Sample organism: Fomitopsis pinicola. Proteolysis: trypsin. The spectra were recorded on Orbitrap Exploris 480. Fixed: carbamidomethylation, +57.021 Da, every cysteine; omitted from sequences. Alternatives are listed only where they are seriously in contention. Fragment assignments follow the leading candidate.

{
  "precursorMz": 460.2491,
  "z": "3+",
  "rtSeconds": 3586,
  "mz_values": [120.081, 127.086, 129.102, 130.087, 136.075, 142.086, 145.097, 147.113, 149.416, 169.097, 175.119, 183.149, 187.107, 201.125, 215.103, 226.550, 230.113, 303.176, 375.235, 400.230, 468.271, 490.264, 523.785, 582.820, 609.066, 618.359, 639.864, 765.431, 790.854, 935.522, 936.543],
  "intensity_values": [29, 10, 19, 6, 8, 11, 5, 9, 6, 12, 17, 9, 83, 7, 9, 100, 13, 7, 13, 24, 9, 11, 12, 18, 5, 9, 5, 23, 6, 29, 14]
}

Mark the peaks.
120.081 is imm. F; 175.119 is y(1); 187.107 is a(2); 201.125 is int. VT; 215.103 is b(2); 230.113 is int. TQ; 375.235 is y(3); 468.271 is y(8)(2+); 490.264 is y(4); 523.785 is y(9)-NH3(2+); 582.820 is y(10)(2+); 618.359 is y(5); 765.431 is y(6); 935.522 is y(8)

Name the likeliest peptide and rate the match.
DVTQGIFKDISR
Estimated probability: 99%